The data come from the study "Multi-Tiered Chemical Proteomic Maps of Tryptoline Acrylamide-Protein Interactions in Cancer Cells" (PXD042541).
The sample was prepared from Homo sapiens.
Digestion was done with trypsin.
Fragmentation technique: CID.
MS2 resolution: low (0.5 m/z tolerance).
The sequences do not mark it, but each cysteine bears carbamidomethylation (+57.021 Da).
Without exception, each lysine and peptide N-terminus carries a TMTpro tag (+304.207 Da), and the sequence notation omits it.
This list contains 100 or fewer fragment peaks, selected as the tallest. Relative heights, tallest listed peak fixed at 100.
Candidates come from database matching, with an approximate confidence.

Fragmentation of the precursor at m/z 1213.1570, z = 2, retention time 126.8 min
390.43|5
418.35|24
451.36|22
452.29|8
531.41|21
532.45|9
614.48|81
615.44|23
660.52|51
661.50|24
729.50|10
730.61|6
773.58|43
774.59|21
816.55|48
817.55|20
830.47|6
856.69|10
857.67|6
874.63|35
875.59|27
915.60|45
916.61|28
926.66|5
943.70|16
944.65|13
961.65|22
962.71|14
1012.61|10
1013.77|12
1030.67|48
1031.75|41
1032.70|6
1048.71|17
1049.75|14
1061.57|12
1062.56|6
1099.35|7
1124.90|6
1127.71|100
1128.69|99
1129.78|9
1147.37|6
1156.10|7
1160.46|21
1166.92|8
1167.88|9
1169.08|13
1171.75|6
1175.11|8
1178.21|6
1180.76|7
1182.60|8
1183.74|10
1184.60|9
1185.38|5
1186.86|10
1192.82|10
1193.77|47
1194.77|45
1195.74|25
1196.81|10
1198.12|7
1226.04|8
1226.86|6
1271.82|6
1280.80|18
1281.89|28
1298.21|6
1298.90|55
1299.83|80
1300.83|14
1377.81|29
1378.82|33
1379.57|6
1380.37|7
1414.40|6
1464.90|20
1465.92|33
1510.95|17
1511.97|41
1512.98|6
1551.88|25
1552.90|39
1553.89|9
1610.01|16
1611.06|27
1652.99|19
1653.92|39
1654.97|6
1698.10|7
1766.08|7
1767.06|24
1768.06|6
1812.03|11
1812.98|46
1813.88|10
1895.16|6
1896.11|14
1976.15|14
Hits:
  LLELTSSYSPDVSDYK - 99%
Modifications: only the fixed ones
Formula: C97[13C]14H175N19[15N]4O36
Theoretical neutral mass: 2424.2921 Da
Precursor mass error: +3.0 ppm
Explained intensity: 51%
Bond coverage: 14 of 15
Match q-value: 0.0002
Protein: Coilin (COIL, P38432)
Taxon: Homo sapiens
Observed mass: 2424.299 Da
Order not shown by the fragments: Y8-S9
Assigned peaks:
- a1, 390.43
- b1, 418.35
- y1, 451.36
- y1 13C, 452.29
- b2, 531.41
- b2 13C, 532.45
- y2, 614.48
- y2 13C, 615.44
- b3, 660.52
- b3 13C, 661.50
- y3, 729.50
- y3 13C, 730.61
- b4, 773.58
- b4 13C, 774.59
- y4, 816.55
- y4 13C, 817.55
- b5-H2O, 856.69
- b5, 874.63
- y5, 915.60
- y5 13C, 916.61
- b6-H2O, 943.70
- b6, 961.65
- b6 13C, 962.71
- y6-H2O, 1012.61
- y6, 1030.67
- b7, 1048.71
- b7 13C, 1049.75
- y7, 1127.71
- a8, 1183.74
- b8-H2O, 1193.77
- b9-H2O, 1280.80
- b9, 1298.90
- y9, 1377.81
- y10, 1464.90
- b11, 1510.95
- y11, 1551.88
- b12, 1610.01
- y12, 1652.99
- y13, 1766.08
- b14, 1812.03
- y14, 1895.16